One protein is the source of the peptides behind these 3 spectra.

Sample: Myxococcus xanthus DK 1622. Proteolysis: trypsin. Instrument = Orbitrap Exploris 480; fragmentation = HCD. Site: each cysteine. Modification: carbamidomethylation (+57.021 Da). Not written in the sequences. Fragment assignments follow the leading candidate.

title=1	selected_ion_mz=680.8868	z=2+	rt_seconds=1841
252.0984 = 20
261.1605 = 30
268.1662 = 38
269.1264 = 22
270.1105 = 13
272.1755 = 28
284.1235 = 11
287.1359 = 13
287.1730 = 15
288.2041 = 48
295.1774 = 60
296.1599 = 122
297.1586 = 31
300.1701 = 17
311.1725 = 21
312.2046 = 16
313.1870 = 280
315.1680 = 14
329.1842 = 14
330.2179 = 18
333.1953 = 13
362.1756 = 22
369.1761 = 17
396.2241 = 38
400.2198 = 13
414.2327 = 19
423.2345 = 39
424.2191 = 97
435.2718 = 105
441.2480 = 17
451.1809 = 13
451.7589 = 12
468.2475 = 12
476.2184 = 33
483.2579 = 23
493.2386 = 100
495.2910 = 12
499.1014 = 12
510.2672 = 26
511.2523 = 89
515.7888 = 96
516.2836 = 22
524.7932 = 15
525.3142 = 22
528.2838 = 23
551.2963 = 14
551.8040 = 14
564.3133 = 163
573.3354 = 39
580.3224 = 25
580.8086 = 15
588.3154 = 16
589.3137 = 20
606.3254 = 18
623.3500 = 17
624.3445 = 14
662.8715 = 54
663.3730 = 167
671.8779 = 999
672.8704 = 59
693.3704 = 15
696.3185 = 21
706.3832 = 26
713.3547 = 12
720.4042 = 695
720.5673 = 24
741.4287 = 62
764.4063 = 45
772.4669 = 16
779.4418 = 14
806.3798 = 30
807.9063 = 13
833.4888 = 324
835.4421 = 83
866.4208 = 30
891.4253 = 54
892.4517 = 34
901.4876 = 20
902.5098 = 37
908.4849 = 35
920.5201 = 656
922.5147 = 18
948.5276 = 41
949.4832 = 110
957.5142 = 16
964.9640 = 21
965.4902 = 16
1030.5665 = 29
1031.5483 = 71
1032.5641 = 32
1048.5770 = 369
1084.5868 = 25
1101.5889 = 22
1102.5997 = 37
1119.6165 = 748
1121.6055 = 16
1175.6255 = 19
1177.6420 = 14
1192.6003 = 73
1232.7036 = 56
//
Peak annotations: {"288.2041": "y2 +LR", "435.2718": "y3 +F", "564.3133": "y4 +E", "720.4042": "y6 +GV", "833.4888": "y7 +L", "920.5201": "y8 +S", "1048.5770": "y9 +Q", "524.7932": "y9^2", "1119.6165": "y10 +A", "1232.7036": "y11 +L", "313.1870": "b3 +QLA", "441.2480": "b4 +Q", "902.5098": "y8-H2O", "451.7589": "y8-H2O^2", "1030.5665": "y9-H2O", "1031.5483": "y9-NH3", "515.7888": "y9-H2O^2", "516.2836": "y9-NH3^2", "1102.5997": "y10-NH3", "551.8040": "y10-NH3^2", "295.1774": "b3-H2O", "296.1599": "b3-NH3", "423.2345": "b4-H2O", "424.2191": "b4-NH3", "510.2672": "b5-H2O", "511.2523": "b5-NH3", "623.3500": "b6-H2O", "779.4418": "b8-H2O", "908.4849": "b9-H2O", "671.8779": "prec-H2O^2", "261.1605": "int FL", "269.1264": "int AQS-H2O", "287.1359": "int AQS", "311.1725": "int QSL-H2O", "329.1842": "int QSL", "400.2198": "int LAQS"}
Best candidate: QLAQSLGVEFLR
Confidence: 90%
Runners-up: none

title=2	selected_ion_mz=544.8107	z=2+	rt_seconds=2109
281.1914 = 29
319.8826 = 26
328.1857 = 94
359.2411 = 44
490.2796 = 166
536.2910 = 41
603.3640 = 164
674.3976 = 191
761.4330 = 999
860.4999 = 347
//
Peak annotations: {"359.2411": "y3 +LAR", "490.2796": "y4 +M", "603.3640": "y5 +I", "674.3976": "y6 +A", "761.4330": "y7 +S", "860.4999": "y8 +V", "328.1857": "b3 +DLV", "536.2910": "prec-NH3^2"}
Best candidate: DLVSAIMLAR
Confidence: 99%
Runners-up: none

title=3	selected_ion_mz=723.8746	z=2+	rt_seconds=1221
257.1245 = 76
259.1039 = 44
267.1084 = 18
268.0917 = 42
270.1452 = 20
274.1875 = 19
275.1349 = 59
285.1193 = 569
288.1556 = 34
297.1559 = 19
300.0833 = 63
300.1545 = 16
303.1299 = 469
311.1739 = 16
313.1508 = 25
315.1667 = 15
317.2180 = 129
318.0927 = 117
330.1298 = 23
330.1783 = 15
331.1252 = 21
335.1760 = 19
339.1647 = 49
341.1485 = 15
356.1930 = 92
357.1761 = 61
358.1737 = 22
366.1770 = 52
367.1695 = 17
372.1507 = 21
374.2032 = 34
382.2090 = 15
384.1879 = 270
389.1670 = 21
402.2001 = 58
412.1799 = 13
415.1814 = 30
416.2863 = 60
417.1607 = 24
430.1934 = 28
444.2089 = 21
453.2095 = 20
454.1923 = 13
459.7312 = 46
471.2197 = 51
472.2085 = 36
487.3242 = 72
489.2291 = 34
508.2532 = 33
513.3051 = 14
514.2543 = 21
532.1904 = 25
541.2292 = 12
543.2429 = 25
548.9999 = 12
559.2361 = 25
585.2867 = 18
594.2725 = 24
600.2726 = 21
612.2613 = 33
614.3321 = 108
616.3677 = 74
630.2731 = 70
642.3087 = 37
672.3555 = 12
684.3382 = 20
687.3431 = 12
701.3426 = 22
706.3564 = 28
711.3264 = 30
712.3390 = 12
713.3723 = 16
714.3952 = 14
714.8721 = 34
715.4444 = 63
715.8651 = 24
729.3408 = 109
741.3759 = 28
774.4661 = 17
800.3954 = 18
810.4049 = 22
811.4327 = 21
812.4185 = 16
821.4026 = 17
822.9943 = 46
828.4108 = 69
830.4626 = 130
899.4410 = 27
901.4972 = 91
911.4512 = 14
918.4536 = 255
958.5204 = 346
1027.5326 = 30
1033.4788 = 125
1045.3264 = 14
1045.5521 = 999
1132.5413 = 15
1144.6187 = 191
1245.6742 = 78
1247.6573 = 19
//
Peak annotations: {"317.2180": "y3 +VAK", "416.2863": "y4 +V", "487.3242": "y5 +A", "616.3677": "y6 +E", "830.4626": "y8 +DV", "901.4972": "y9 +A", "958.5204": "y10 +G", "1045.5521": "y11 +S", "1144.6187": "y12 +V", "1245.6742": "y13 +T", "303.1299": "b3 +SNT", "402.2001": "b4 +V", "489.2291": "b5 +S", "1027.5326": "y11-H2O", "614.3321": "y13-H2O^2", "285.1193": "b3-H2O", "384.1879": "b4-H2O", "471.2197": "b5-H2O", "472.2085": "b5-NH3", "275.1349": "a3", "374.2032": "a4", "714.8721": "prec-H2O^2", "270.1452": "int TVS-H2O", "288.1556": "int TVS", "297.1559": "int NTV-H2O", "300.1545": "int VEA", "315.1667": "int NTV", "331.1252": "int SGAD", "415.1814": "int ADVE"}
Best candidate: SNTVSGADVEAVVAK
Confidence: 99%
Runners-up: none

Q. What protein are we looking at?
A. ATP-dependent Clp protease, ATP-binding subunit ClpA (clpA, Q1CZL2).

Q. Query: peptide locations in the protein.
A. SNTVSGADVEAVVAK (428-442), DLVSAIMLAR (479-488), QLAQSLGVEFLR (517-528).

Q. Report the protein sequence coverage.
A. Residue count: 37 covered of 765 total (5%).